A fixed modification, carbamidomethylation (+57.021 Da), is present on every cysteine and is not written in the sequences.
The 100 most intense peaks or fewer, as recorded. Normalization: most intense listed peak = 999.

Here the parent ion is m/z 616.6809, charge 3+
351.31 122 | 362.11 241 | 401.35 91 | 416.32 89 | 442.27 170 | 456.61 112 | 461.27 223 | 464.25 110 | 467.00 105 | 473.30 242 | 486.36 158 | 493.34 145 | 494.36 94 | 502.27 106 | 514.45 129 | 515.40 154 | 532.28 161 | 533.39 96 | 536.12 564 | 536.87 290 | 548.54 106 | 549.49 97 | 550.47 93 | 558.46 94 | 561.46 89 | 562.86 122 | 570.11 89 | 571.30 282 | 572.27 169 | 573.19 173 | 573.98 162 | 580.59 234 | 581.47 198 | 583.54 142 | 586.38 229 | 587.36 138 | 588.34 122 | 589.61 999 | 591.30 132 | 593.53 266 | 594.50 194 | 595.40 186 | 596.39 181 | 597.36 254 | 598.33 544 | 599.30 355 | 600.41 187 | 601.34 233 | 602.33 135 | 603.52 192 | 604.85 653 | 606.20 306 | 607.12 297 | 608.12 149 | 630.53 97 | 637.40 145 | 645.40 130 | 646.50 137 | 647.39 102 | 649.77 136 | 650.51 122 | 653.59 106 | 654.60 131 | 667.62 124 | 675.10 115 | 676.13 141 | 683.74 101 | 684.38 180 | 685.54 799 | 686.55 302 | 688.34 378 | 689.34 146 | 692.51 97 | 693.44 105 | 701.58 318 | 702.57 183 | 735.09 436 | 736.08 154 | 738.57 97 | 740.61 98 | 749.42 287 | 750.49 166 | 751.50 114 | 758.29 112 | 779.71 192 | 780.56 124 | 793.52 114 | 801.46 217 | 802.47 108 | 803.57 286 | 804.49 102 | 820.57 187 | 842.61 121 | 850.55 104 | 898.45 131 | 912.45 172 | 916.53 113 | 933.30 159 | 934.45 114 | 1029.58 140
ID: EIHVALLTGLLSHIGM[+15.9949]K, 99%
Explained intensity: 21%
Cleavages seen: 10 of 16
Order not fixed by the main ion series: E1-I2, A5-L6, L7-T8, G9-L10, G15-K17
Assignments:
y3+ 351.31
y4+ 464.25
y5+ 601.34
y6+ 688.34
y7+ 801.46
y9++ 486.36
y11++ 593.53
y13++ 685.54
y14++ 735.09
y15++ 803.57
y15+++ 536.12
b14++ 749.42
y6+ isotope 689.34
y7+ isotope 802.47

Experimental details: Digested with trypsin. Tandem mass spectra were obtained on LTQ Orbitrap Velos. Expect fragment mass errors of up to 0.5 m/z.